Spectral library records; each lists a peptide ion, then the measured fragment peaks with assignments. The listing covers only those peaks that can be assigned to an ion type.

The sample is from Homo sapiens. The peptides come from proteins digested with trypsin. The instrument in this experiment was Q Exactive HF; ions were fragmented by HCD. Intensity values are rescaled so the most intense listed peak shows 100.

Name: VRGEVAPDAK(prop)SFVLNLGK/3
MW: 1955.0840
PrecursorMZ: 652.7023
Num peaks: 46
147.113 7 y1
186.124 5 y2-18
200.140 4 int(LN-28)
204.135 27 y2
207.113 12 int(SF-28)
213.088 22 int(PD)
228.134 10 int(LN)
235.108 10 int(SF)
244.165 5 int(K(prop)S-28)
256.169 6 int(AK(prop))
272.162 4 int(K(prop)S)
284.125 11 int(APD)
317.219 19 y3
327.203 8 int(VLN)
334.176 11 int(SFV)
414.236 9 y4-17
431.263 31 y4
442.240 11 b4
447.263 5 int(SFVL)
468.247 10 int(PDAK(prop))
513.314 5 a5
527.323 4 y5-17
531.325 6 y9(2+)
540.295 7 b10(2+)
541.311 22 b5
544.349 44 y5
574.809 7 b11-18(2+)
583.814 6 b11(2+)
584.354 21 a6
612.348 95 b6
643.417 34 y6
663.874 4 y12-18(2+)
672.881 10 y12(2+)
790.486 45 y7
824.428 79 b8
859.510 5 y8-18
860.493 6 y8-17
867.474 4 a9
877.517 100 y8
895.472 42 b9
1051.596 5 a10
1061.640 14 y9
1079.591 13 b10
1132.680 5 y10
1148.613 8 b11-18
1166.622 5 b11
Probability: 0.90

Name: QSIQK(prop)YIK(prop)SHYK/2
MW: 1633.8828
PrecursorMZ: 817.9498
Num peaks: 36
129.103 35 y1-18
130.087 8 y1-17
136.076 13 imm Y
147.113 17 y1
188.103 10 a2
198.088 21 b2-18
216.098 27 b2
242.150 14 int(IQ)
310.176 29 y2
311.172 32 b3-18
312.152 10 b3-17
313.186 10 int(QK(prop))
329.182 30 b3
439.231 13 b4-18
440.214 18 b4-17
447.236 24 y3
457.241 15 b4
534.268 52 y4
589.831 8 y8(2+)
623.351 9 b5-18
624.336 40 b5-17
641.357 8 b5
644.855 17 y9-18(2+)
645.354 30 y9-17(2+)
653.861 7 y9(2+)
654.364 11 b10-18(2+)
718.389 65 y5
786.412 9 b6-18
808.947 71 p-18(2+)
831.474 60 y6
899.496 8 b7-18
994.537 100 y7
1178.659 55 y8
1289.697 26 y9-17
1306.717 33 y9
1419.809 12 y10
Probability: 0.90